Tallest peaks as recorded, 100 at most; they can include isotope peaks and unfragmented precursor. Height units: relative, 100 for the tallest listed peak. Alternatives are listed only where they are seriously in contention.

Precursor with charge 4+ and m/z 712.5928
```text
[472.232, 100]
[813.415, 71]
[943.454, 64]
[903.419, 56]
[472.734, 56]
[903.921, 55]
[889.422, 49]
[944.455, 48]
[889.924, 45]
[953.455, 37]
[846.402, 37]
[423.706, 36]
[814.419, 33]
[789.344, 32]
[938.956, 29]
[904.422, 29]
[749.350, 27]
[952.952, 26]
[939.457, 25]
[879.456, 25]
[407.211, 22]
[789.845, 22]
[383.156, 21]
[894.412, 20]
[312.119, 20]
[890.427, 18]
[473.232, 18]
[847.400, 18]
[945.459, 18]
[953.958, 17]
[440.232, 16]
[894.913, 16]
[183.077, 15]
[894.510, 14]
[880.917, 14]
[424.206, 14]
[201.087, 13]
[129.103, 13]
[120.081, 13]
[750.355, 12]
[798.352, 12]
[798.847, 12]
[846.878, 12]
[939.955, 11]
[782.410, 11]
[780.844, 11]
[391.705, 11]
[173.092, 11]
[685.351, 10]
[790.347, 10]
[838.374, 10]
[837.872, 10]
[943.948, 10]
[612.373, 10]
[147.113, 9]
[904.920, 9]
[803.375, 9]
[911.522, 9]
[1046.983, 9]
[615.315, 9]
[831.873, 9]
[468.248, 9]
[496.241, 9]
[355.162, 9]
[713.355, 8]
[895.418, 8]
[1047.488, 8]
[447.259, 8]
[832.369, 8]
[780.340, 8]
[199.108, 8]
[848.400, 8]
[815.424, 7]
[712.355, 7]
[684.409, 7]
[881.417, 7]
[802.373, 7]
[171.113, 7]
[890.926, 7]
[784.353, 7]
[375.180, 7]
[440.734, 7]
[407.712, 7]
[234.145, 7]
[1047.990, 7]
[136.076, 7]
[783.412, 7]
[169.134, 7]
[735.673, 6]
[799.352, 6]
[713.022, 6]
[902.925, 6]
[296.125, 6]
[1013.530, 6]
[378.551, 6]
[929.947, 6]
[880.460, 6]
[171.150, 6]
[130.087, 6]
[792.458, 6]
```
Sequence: EAEALLQSMGLTPESPIVPPPM[Oxidation]SPSSK plus a calcium ion in place of two protons (+37.947 Da), site not determined (confidence 0.40)
Observed mass: 2846.342 Da
Marked peaks: 472.232 y9^2 | 943.454 y9 | 472.734 y9^2 M+1 | 944.455 y9 M+1 | 846.402 y8 | 423.706 y8^2 | 749.350 y7 | 879.456 y9-CH4SO | 383.156 b4-H2O | 312.119 b3-H2O | 473.232 y9^2 M+2 | 847.400 y8 M+1 | 945.459 y9 M+2 | 440.232 y9-CH4SO^2 | 183.077 b2-H2O | 424.206 y8^2 M+1 | 201.087 b2 | 129.103 y1-H2O | 750.355 y7 M+1 | 782.410 y8-CH4SO | 391.705 y8-CH4SO^2 | 173.092 a2 | 685.351 y7-CH4SO | 147.113 y1 | 1046.983 y20^2 | 496.241 b5-H2O | 1047.488 y20^2 M+1 | 848.400 y8 M+2 | 802.373 y15^2 | 375.180 y7^2 | 440.734 y9-CH4SO^2 M+1 | 234.145 y2 | 1047.990 y20^2 M+2 | 783.412 y8-CH4SO M+1 | 880.460 y9-CH4SO M+1 | 130.087 y1-NH3

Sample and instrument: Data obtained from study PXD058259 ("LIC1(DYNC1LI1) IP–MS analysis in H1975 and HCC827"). The sample under study is from Homo sapiens. Conditions of this sample: strain: HCC827; material: cell lysate immunoprecipitate; extract: anti-V5 immunoprecipitation, in-gel digest. The sample was digested using trypsin. Fragmentation | HCD.